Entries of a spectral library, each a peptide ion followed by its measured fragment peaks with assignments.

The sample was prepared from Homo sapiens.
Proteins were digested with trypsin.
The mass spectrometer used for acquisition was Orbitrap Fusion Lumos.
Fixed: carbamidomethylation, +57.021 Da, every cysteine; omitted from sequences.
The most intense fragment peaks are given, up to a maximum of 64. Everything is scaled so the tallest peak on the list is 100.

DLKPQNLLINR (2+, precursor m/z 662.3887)
(967.567 100.0) [y_8]; (129.102 63.0); (676.325 20.0); (201.123 11.2) [a_2]; (159.091 10.4); (548.336 9.5) [y_9²⁺]
(175.118 9.2) [y_1]; (484.288 8.5) [y_8²⁺]; (136.075 8.3); (919.429 8.3); (634.433 7.8); (742.456 7.2) [y_6]
(870.513 5.8) [y_7]; (579.275 4.8); (950.539 4.5) [y_8-NH3]; (120.080 4.5); (186.088 4.3); (1007.542 4.1)
(938.502 4.0); (213.086 3.9); (226.118 3.9) [int. PQ]; (158.092 3.8) [y_1-NH3]; (724.411 3.7); (1137.589 3.4)
(249.159 3.3); (183.149 3.2); (855.362 3.1); (1048.577 3.1); (147.112 2.8); (564.259 2.8)
(515.327 2.8) [y_4]; (925.446 2.7); (242.186 2.7) [int. LK]; (246.127 2.7); (338.667 2.6); (277.155 2.5)
(791.424 2.5); (185.092 2.4); (1122.509 2.4); (354.141 2.4); (1049.521 2.4); (773.369 2.4)
(183.113 2.4); (349.170 2.3); (257.124 2.3); (274.188 2.3); (289.162 2.3) [y_2]; (1032.510 2.2)
(725.425 2.1) [y_6-NH3]; (1006.544 2.1); (1066.550 2.1); (200.104 2.1); (211.142 2.0); (837.346 2.0)
(453.247 1.9) [int. PQNL]; (991.556 1.9); (604.876 1.9) [y_10²⁺]; (792.451 1.8); (276.166 1.8); (790.435 1.8)
(267.109 1.8); (628.399 1.8); (462.252 1.7); (141.066 1.6)
ID confidence: 99%